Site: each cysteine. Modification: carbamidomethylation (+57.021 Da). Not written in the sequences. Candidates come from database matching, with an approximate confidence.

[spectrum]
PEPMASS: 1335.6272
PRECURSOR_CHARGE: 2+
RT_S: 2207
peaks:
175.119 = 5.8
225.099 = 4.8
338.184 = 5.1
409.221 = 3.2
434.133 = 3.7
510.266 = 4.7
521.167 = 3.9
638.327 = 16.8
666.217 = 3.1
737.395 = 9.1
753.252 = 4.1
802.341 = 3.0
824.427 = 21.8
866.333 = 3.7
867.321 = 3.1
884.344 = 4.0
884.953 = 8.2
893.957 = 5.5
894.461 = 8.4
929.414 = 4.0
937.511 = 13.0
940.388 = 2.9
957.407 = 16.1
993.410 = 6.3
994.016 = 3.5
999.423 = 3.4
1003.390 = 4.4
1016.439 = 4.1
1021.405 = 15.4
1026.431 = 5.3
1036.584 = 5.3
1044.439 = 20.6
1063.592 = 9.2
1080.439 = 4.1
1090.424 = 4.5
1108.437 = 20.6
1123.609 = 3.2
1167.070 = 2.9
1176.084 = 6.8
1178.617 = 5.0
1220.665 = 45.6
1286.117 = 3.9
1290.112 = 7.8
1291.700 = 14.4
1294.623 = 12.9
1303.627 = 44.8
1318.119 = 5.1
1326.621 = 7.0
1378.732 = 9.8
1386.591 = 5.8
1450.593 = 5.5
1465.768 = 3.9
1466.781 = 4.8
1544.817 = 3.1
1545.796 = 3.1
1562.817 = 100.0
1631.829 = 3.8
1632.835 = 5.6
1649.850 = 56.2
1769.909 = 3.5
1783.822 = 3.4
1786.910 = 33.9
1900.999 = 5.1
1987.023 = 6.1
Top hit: M[Oxidation]GDNSYSIHSPSSAPSVISVGATAYR
Chance of being right: 99%
Alternative assignments: nothing close
Molecular formula: C113H176N32O41S
Calculated mass: 2669.2391 Da
Precursor mass error: +0.3 ppm
Precursor neutral mass: 2669.240 Da
Peak identities:
175.119	y1
338.184	y2
409.221	y3
510.266	y4
638.327	y6
737.395	y7
824.427	y8
937.511	y9
1036.584	y10
1123.609	y11
1220.665	y12
1291.700	y13
1378.732	y14
1465.768	y15
1562.817	y16
1649.850	y17
1786.910	y18
893.957	y18^2
1987.023	y20
994.016	y20^2
1176.084	y23^2
434.133	b4
521.167	b5
884.344	b8
1021.405	b9
1108.437	b10
1450.593	b14
1544.817	y16-18
1545.796	y16-17
1631.829	y17-18
1632.835	y17-17
884.953	y18-18^2
1167.070	y23-18^2
666.217	b6-18
753.252	b7-18
866.333	b8-18
867.321	b8-17
957.407	b9-64
1003.390	b9-18
1044.439	b10-64
1090.424	b10-18
1386.591	b14-64
993.410	a9
1080.439	a10
1303.627	p-64^2
1326.621	p-18^2
225.099	internal-HS
894.461	y18^2 13C
1466.781	y15 13C

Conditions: Organism(s): Prevotella intermedia ATCC 25611 = DSM 20706. Sample details: strain: ATCC 25611. The digest was prepared with trypsin. The mass spectrometer used for acquisition was Orbitrap Fusion Lumos.